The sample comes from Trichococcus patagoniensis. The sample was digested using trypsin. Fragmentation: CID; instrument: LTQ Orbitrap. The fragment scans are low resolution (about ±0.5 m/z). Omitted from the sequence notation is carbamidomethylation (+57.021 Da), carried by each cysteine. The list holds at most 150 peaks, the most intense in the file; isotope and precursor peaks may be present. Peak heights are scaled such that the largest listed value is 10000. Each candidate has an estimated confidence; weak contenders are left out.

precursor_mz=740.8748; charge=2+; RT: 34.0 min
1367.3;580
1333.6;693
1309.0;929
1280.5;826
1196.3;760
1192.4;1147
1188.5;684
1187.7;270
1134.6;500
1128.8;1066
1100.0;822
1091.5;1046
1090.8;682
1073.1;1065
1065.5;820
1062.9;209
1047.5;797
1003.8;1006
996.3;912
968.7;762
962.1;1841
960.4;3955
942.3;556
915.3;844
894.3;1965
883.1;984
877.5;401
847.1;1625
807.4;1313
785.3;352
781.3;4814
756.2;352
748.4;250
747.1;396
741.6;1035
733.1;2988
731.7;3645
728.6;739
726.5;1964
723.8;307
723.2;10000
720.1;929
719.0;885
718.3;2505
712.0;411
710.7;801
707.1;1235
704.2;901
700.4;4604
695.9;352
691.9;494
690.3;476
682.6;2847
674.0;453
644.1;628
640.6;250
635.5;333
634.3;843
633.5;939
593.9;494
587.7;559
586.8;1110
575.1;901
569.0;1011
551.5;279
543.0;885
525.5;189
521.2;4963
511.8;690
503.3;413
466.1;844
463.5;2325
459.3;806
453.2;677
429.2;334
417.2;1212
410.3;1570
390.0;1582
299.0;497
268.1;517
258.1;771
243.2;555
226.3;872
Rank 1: LSEEQIFIMNEK
P(correct): 99%
Close rivals: none in contention
Mods: none
Share of listed intensity explained: 33%
Bond coverage: 6 of 11
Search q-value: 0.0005
Protein match: Oligopeptide transport system permease protein (C8U37_10835, A0A2T5IKW4)
Organism: Trichococcus patagoniensis
Observed mass: 1479.735 Da
Peak assignments: 258.1 -> y2-H2O, 390.0 -> y3, 459.3 -> b4, 511.8 -> y8++, 521.2 -> y4, 569.0 -> b5-H2O, 700.4 -> b6, 731.7 -> precursor-H2O++, 781.3 -> y6, 877.5 -> y7-NH3, 894.3 -> y7, 942.3 -> b8-H2O, 960.4 -> b8, 1091.5 -> b9, 1134.6 -> y9-NH3, 1187.7 -> b10-H2O, 1188.5 -> b10-NH3, 1280.5 -> y10